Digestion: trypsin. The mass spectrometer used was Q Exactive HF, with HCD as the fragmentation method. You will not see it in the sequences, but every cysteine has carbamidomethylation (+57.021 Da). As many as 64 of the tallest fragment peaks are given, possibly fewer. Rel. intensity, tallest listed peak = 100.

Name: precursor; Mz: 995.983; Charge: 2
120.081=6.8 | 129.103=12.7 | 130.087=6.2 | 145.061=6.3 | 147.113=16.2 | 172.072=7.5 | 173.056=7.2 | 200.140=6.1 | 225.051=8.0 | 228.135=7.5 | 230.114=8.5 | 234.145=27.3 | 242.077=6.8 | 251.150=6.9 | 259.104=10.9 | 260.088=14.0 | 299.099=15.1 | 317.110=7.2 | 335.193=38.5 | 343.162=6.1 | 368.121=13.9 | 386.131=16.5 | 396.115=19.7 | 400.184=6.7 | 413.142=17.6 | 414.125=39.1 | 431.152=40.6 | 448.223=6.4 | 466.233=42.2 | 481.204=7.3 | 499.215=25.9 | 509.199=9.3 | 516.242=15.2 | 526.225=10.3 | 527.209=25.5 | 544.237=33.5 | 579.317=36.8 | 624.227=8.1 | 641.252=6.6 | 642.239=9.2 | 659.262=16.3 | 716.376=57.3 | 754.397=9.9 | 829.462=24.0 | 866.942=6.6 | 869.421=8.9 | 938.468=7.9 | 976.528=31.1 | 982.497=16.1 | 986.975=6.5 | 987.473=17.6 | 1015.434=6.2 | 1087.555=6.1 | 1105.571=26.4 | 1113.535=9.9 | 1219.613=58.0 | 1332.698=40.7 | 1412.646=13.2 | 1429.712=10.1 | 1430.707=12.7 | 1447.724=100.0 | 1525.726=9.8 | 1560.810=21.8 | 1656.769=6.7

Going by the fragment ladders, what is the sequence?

With a charge of 2+, the precursor at m/z 995.983 amounts to 1989.951 Da as a neutral molecule.

y ions read from the C-terminal end; the starting point is water plus a proton (19.018):
y1 147.113: +128.095 = K
y2 234.145: +87.032 = S
y3 335.193: +101.048 = T
y4 466.233: +131.040 = M
y5 579.317: +113.084 = L/I
y6 716.376: +137.059 = H
y7 829.462: +113.086 = L/I
y8 976.528: +147.066 = F
y9 1105.571: +129.043 = E
y10 1219.613: +114.042 = N
y11 1332.698: +113.085 = L/I
y12 1447.724: +115.026 = D
y13 1560.810: +113.086 = L/I
Spacing between the final y ion and MH+: 430.15 = an unassigned stretch

b series, read from the N-terminus, beginning at a proton (1.007):
b2 173.056: +172.049 = a gap (could be D + G, in either order)
b3 260.088: +87.032 = S
b4 317.110: +57.022 = G
b5 431.152: +114.042 = N
b6 544.237: +113.085 = L/I
b7 659.262: +115.025 = D
b? 1015.434: +356.172 = an unassigned stretch
b? 1412.646: +397.212 = an unassigned stretch
b? 1525.726: +113.080 = L/I
b? 1656.769: +131.043 = M
How far from the last b ion to MH+ minus water? 316.18 = an unassigned stretch

Sequence with mass gaps: [172.049]SGNLDLNEFLHLMTSK. Read L as L or I.

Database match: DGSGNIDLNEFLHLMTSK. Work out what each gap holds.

Gap 172.049 -> DG (172.048)
Calculated mass 1989.947 Da; observed 1989.951 Da.

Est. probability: 99%
Ions assigned:
120.081: immonium F
129.103: y(1)-H2O
130.087: y(1)-NH3
145.061: a(2)
147.113: y(1)
172.072: internal GN
173.056: b(2)
200.140: internal NI-CO
228.135: internal NI
234.145: y(2)
242.077: b(3)-H2O
251.150: internal LH
259.104: internal SGN
260.088: b(3)
299.099: b(4)-H2O
317.110: b(4)
335.193: y(3)
343.162: internal NID
400.184: internal GNID
413.142: b(5)-H2O
414.125: b(5)-NH3
431.152: b(5)
448.223: y(4)-H2O
466.233: y(4)
516.242: a(6)
526.225: b(6)-H2O
527.209: b(6)-NH3
544.237: b(6)
579.317: y(5)
641.252: b(7)-H2O
642.239: b(7)-NH3
659.262: b(7)
716.376: y(6)
829.462: y(7)
938.468: y(17)++
976.528: y(8)
986.975: prec-H2O++
987.473: prec-NH3++
1015.434: b(10)
1087.555: y(9)-H2O
1105.571: y(9)
1219.613: y(10)
1332.698: y(11)
1412.646: b(13)
1429.712: y(12)-H2O
1430.707: y(12)-NH3
1447.724: y(12)
1525.726: b(14)
1560.810: y(13)
1656.769: b(15)